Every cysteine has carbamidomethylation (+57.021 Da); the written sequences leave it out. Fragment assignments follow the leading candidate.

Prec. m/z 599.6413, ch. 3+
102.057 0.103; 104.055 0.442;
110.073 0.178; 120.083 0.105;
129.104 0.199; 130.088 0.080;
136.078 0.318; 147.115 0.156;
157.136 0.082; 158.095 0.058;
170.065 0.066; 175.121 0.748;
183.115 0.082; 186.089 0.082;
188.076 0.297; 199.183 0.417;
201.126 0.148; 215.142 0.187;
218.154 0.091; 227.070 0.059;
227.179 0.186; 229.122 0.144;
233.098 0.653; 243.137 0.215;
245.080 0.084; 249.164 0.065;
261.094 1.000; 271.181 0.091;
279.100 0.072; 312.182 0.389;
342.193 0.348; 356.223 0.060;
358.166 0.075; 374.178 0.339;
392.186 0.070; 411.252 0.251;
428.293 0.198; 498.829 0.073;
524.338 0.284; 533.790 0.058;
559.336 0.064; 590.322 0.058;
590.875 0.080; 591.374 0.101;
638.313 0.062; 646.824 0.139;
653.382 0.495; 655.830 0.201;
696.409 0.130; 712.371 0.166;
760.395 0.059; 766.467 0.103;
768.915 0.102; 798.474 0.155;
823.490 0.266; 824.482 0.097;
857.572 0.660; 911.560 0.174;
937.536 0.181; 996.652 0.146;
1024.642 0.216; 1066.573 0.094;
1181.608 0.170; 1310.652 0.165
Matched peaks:
ion	m/z
imm. E	102.06
imm. M	104.06
imm. H	110.07
y1-NH3	158.10
y1	175.12
internal-LI-CO	199.18
internal-EL-CO	215.14
internal-ED-H2O	227.07
internal-LI	227.18
a2	233.10
internal-EL	243.14
internal-ED	245.08
b2	261.09
y2	312.18
internal-ELI	356.22
internal-IED	358.17
b3	374.18
y3	411.25
y4	524.34
y9^2+	533.79
y11-H2O^2+	646.82
y5	653.38
y11^2+	655.83
y12^2+	712.37
y13-NH3^2+	760.40
y6	766.47
y13^2+	768.92
y7	823.49
y8	937.54
y9	1066.57
y10	1181.61
y11	1310.65
Assignment: MELIEDENGLELVHR
Probability correct: 0.99
Chemical formula: C76H125N21O27S | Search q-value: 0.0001 | Protein: OsmC family protein (RAK27_02480, A0AAW9JV45) | Residues: 1-15 | Taxon: Carnobacterium maltaromaticum | Neutral mass: 1795.902 Da | Order not shown by the fragments: M1-E2

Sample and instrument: Sample details: material: bacterial cells; medium: meat simulation medium; time: exponential growth phase. The digesting enzyme was trypsin. The spectra come from Q Exactive HF-X, and fragmentation was by HCD.